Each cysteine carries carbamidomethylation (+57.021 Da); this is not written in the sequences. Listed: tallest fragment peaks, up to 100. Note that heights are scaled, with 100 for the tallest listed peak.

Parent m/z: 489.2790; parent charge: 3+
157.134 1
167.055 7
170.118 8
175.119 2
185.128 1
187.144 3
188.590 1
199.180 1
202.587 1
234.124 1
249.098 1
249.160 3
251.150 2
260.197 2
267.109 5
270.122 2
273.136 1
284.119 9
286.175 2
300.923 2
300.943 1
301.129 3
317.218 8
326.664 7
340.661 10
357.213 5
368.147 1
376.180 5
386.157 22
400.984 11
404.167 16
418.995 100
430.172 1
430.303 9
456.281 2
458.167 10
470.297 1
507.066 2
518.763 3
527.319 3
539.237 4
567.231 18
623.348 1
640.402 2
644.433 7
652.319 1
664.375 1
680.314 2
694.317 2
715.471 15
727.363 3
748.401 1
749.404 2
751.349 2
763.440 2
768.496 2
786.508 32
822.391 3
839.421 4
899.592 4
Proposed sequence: HEHYLAAK(+86.04)IGIK - 90%
Mods: hydroxyisobutyrylation on K8
Molecular formula: C68H108N18O18
Calculated mass: 1464.8089 Da
Precursor error: +4.3 ppm
Share of listed intensity explained: 51%
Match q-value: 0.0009
Measured neutral mass: 1464.815 Da
Order not fixed by the main ion series: H1-E2, I11-K12
Matched peaks:
157.13: int. LA-28
185.13: int. LA
202.59: b3^2
249.10: b2-18
260.20: y2
267.11: b2
273.14: int. HY-28
284.12: b4^2
286.18: int. AK(+86.04)
301.13: int. HY
317.22: y3
340.66: b5^2
357.21: int. AAK(+86.04)
376.18: b6^2
386.16: b3-18
404.17: b3
430.17: int. EHY
430.30: y4
456.28: int. AK(+86.04)IG
470.30: int. LAAK(+86.04)
518.76: b8^2
539.24: a4
567.23: b4
644.43: y5
652.32: a5
680.31: b5
715.47: y6
751.35: b6
786.51: y7
822.39: b7
899.59: y8

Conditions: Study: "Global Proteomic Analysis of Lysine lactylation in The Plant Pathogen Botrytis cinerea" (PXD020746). Experimental condition: organism: Botrytis cinerea; strain: B05.10; material: mycelium; genotype: wild type; medium: YEPD; extract: anti-lactyllysine enriched tryptic peptides. Proteins were subjected to digestion with trypsin. The instrument was Q Exactive HF, and the fragmentation method was HCD.